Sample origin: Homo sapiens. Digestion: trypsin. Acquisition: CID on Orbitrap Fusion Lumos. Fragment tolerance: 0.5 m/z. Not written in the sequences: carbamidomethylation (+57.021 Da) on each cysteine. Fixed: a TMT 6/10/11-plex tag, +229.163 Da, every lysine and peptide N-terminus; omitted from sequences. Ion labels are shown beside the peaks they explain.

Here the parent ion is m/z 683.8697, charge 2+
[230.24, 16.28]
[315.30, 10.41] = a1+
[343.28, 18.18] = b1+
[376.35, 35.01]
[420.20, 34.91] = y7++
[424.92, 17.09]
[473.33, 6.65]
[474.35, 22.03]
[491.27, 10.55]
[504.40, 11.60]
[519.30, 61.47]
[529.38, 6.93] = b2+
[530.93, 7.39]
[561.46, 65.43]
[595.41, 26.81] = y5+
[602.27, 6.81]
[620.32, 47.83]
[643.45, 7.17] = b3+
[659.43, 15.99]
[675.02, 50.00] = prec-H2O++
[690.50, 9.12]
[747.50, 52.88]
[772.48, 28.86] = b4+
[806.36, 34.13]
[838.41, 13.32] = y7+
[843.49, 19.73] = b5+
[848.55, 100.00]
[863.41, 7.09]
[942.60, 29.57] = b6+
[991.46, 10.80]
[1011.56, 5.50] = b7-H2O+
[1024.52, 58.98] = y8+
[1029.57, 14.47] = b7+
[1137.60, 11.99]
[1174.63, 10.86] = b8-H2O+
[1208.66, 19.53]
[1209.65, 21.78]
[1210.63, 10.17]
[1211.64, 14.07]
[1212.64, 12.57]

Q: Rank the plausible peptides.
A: IWNEAVSYR, probability 99%

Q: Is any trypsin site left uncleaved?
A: None were missed.

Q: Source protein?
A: Pseudouridylate synthase PUS7L (PUS7L, Q9H0K6), residues 538 to 546.

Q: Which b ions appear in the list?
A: b1, b2, b3, b4, b5, b6 and b7.

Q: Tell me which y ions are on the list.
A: y5, y7 and y8.